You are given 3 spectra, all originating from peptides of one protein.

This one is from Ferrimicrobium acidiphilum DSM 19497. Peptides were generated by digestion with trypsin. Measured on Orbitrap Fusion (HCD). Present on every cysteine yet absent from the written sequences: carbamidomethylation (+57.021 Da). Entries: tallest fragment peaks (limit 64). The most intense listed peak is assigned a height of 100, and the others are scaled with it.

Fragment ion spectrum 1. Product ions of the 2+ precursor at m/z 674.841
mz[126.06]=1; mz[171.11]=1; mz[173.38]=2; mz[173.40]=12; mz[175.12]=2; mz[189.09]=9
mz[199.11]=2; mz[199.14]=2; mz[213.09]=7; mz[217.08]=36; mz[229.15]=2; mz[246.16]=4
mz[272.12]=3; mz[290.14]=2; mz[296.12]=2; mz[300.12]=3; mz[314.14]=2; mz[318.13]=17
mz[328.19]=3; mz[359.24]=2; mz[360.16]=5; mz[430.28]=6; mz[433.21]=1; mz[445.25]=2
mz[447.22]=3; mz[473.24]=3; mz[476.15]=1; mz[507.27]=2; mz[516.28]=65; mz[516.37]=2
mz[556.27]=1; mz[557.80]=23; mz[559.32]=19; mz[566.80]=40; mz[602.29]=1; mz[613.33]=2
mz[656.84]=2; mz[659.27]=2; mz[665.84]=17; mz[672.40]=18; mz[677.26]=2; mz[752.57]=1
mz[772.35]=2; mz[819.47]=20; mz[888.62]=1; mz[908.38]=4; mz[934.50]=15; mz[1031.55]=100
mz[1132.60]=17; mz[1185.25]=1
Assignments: 175.12: y1+ +R, 246.16: y2+ +A, 359.24: y3+ +L, 430.28: y4+ +A, 559.32: y5+ +E, 672.40: y6+ +I, 819.47: y7+ +F, 934.50: y8+ +D, 1031.55: y9+ +P, 516.28: y9++, 1132.60: y10+ +T, 566.80: y10++, 217.08: b2+ +SE, 318.13: b3+ +T, 507.27: y9-H2O++, 557.80: y10-H2O++, 300.12: b3-H2O+, 659.27: b6-H2O+, 772.35: b7-H2O+, 189.09: a2+, 290.14: a3+, 665.84: parent-H2O++, 171.11: int TP-CO, 199.11: int TP, 213.09: int PD, 296.12: int TPD-H2O, 314.14: int TPD, 360.16: int PDF, 473.24: int PDFI
Likeliest peptide: SETPDFIEALAR
Probability correct: 99%

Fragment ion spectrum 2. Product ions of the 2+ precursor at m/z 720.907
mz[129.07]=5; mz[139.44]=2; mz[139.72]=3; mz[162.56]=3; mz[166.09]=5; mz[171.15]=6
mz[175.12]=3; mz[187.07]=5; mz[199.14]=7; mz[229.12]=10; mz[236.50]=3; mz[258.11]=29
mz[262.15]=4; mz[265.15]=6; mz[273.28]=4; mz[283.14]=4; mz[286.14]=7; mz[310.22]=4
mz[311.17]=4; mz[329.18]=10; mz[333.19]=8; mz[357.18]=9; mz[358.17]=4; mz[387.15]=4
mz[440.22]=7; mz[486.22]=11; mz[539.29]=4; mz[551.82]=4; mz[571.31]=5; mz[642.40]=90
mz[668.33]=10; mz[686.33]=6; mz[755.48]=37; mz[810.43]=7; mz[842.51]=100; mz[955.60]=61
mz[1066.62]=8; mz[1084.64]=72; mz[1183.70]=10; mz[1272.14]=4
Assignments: 175.12: y1+ +R, 262.15: y2+ +S, 333.19: y3+ +A, 642.40: y6+ +PVL, 755.48: y7+ +L, 842.51: y8+ +S, 955.60: y9+ +L, 1084.64: y10+ +E, 1183.70: y11+ +V, 129.07: b2+ +AG, 258.11: b3+ +E, 357.18: b4+ +V, 486.22: b5+ +E, 686.33: b7+ +LS, 1066.62: y10-H2O+, 668.33: b7-H2O+, 329.18: a4+, 187.07: int GE, 229.12: int EV, 286.14: int GEV, 310.22: int LPV
Likeliest peptide: AGEVELSLPVLASR
Probability correct: 99%

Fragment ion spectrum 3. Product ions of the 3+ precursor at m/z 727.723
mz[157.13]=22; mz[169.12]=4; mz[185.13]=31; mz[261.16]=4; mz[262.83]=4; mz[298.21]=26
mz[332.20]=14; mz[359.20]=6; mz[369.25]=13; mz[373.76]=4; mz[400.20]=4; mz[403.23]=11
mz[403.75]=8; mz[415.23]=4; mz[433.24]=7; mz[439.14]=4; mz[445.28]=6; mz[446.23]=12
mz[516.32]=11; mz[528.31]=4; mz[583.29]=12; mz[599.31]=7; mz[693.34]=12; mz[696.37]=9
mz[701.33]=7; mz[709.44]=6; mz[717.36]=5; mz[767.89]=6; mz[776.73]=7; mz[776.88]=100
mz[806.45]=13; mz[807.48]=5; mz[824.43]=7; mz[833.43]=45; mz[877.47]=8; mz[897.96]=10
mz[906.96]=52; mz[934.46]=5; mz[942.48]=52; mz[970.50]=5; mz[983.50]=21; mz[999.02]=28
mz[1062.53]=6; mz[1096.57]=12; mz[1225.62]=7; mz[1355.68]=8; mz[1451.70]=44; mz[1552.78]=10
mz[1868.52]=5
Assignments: 359.20: y3+ +PSR, 446.23: y4+ +S, 583.29: y5+ +H, 696.37: y6+ +L, 1096.57: y10+, 1225.62: y11+ +E, 1451.70: y13+ +PE, 776.88: y14++ +T, 833.43: y15++ +L, 906.96: y16++ +F, 942.48: y17++ +A, 999.02: y18++ +L, 185.13: b2+ +AI, 298.21: b3+ +L, 369.25: b4+ +A, 516.32: b5+ +F, 717.36: y13-H2O++, 824.43: y15-H2O++, 897.96: y16-H2O++, 157.13: a2+, 261.16: int FL, 332.20: int LAF, 433.24: int AFLT, 445.28: int ILAF
Likeliest peptide: AILAFLTPEELSEALHSPSR
Probability correct: 99%

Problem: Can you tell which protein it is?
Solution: Pca regulon regulatory protein (pcaR, A0A0D8FTL4).

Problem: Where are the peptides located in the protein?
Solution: SETPDFIEALAR (5-16), AGEVELSLPVLASR (26-39), AILAFLTPEELSEALHSPSR (147-166).

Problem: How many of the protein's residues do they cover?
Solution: Sequence coverage is 17% (46 of 265 residues).